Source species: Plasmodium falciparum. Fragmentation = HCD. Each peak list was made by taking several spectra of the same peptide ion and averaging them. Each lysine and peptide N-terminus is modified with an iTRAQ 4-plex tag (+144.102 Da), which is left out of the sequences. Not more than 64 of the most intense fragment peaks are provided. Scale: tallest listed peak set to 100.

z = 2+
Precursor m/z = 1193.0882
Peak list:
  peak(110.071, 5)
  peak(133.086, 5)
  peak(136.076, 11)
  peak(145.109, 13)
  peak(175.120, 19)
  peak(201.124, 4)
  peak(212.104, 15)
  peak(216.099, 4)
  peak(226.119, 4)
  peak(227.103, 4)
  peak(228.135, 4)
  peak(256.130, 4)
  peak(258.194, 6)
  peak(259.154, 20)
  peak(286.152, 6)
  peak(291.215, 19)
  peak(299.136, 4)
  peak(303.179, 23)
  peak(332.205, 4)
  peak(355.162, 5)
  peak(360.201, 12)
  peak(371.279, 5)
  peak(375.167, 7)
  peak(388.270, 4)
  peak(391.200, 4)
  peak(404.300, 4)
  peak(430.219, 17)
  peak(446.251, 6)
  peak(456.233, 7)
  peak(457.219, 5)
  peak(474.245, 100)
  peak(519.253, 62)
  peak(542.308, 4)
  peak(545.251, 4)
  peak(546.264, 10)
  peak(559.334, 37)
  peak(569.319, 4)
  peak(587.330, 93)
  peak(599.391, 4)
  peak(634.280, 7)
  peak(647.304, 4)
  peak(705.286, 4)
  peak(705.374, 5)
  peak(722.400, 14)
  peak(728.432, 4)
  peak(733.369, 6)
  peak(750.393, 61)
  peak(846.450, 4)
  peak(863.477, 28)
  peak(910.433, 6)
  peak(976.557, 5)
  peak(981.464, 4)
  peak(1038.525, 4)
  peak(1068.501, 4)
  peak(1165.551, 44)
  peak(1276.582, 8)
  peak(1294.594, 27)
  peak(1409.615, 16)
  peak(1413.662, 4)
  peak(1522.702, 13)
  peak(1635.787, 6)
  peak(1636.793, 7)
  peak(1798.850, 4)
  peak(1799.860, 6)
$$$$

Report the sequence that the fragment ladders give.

The precursor, m/z 1193.0882 with charge state 2+, has neutral mass 2384.162 Da.

y series read C-terminus first; origin at water plus a proton (19.018):
y1 175.120: +156.102 = R
y2 303.179: +128.059 = Q
y4 519.253: +216.074 = a gap, perhaps C + L/I, or D + T, or E + S
y5 634.280: +115.027 = D
y7 910.433: +276.153 = a gap, perhaps L/I + Y
y8 981.464: +71.031 = A
y9 1068.501: +87.037 = S
y10 1165.551: +97.050 = P
y11 1294.594: +129.043 = E
y12 1409.615: +115.021 = D
y13 1522.702: +113.087 = L/I
y14 1635.787: +113.085 = L/I
y15 1798.850: +163.063 = Y
Beyond the last y ion, up to the whole peptide (MH+): 586.32 = a gap of unknown composition

b series, read from the N-terminus, beginning at a proton (1.007):
b1 259.154: +258.147 = N with the terminal +144.10
b2 360.201: +101.047 = T
b3 474.245: +114.044 = N
b4 587.330: +113.085 = L/I
b5 750.393: +163.063 = Y
b6 863.477: +113.084 = L/I
b7 976.557: +113.080 = L/I

Reading, N- to C-terminus: NTNLYLLDEPSA[276.153]D[216.074]QR (unresolved stretches are given as masses). Any L could be I.

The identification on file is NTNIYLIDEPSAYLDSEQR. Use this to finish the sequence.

276.153 Da is YL, whose residues add up to 276.147.
216.074 Da is SE, whose residues add up to 216.075.
The whole peptide comes to 2384.162 Da, against 2384.162 measured.

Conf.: high, 99%
Assignments: 136.076: imm(Y), 145.109: whole tag, 175.120: y1, 216.099: internal TN, 227.103: internal EP, 228.135: internal NI, 256.130: internal PSA, 259.154: b1, 286.152: y2-NH3, 303.179: y2, 332.205: a2, 360.201: b2, 391.200: internal NIY, 446.251: a3, 456.233: b3-H2O, 457.219: b3-NH3, 474.245: b3, 519.253: y4, 559.334: a4, 569.319: b4-H2O, 587.330: b4, 634.280: y5, 647.304: internal PSAYLD, 722.400: a5, 733.369: b5-NH3, 750.393: b5, 846.450: b6-NH3, 863.477: b6, 910.433: y7, 976.557: b7, 981.464: y8, 1068.501: y9, 1165.551: y10, 1276.582: y11-H2O, 1294.594: y11, 1409.615: y12, 1522.702: y13, 1635.787: y14, 1636.793: y14 iso1, 1798.850: y15, 1799.860: y15 iso1